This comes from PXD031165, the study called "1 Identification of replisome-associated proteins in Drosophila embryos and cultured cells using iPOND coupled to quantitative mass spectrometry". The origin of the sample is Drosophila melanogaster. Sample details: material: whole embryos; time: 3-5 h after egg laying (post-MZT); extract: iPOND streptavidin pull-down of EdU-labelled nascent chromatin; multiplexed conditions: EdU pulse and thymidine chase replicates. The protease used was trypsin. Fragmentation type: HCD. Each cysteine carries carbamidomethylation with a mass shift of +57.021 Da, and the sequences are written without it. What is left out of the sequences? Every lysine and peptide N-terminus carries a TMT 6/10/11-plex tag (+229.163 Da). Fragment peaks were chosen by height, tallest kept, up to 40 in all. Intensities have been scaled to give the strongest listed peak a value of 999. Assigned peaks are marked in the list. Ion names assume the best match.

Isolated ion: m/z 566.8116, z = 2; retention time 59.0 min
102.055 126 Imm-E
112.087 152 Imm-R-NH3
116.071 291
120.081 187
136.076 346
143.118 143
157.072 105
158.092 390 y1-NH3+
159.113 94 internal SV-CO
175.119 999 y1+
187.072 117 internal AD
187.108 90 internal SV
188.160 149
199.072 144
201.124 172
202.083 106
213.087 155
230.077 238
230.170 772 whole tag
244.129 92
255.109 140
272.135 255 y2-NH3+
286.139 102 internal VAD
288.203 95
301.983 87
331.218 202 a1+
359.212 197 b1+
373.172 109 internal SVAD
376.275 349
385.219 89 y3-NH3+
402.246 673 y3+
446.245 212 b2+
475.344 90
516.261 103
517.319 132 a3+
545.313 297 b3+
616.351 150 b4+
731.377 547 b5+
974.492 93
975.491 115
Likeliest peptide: ESVADLNR
Match probability: 99%
Modifications: only the fixed ones
Chemical formula: C44[13C]4H82N13[15N]O17
Monoisotopic mass: 1131.6087 Da
Mass error: -0.0 ppm
Bond coverage: 6 of 7
Protein's organism: Drosophila melanogaster
Residues the ladder does not order: L6-N7